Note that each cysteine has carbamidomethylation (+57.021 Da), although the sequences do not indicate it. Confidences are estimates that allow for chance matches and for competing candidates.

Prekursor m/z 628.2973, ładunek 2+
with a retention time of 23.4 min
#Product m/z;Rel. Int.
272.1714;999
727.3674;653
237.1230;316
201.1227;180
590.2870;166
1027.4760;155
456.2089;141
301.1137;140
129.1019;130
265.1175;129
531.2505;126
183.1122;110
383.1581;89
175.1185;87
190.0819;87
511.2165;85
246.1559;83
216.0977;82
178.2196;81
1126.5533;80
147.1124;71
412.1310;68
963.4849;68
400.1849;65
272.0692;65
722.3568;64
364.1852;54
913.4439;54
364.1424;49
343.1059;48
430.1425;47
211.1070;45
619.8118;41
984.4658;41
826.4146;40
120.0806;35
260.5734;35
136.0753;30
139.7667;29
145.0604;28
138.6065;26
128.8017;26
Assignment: EVN[Deamidated]GQPVGSDPR, 75%; else EVNGQ[Deamidated]PVGSDPR, 25%
The peaks do not settle the modification site.
Source protein: MAGUK p55 subfamily member 2 (MPP2, Q14168)
Taxon: Homo sapiens
Precursor neutral mass: 1254.580 Da
Identified fragments for the leading candidate: 175.1185 y1 +R, 272.1714 y2 +P, 531.2505 y5 +GSD, 727.3674 y7 +PV, 364.1852 y7^2+, 1027.4760 y10 +N[Deamidated]GQ, 1126.5533 y11 +V, 211.1070 b2-H2O, 383.1581 b4-H2O, 511.2165 b5-H2O, 201.1227 a2, 145.0604 int. GS, 301.1137 int. N[Deamidated]GQ, 456.2089 int. PVGSD

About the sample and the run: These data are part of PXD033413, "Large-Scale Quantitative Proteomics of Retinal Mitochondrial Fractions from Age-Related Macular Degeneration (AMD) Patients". The specimen is from Homo sapiens. Recorded for this sample: material: retinal pigment epithelium, organelle-enriched fraction; clinical group: early AMD (Minnesota Grading System stage 2). Cleaved with trypsin. Recorded on Orbitrap Fusion Lumos.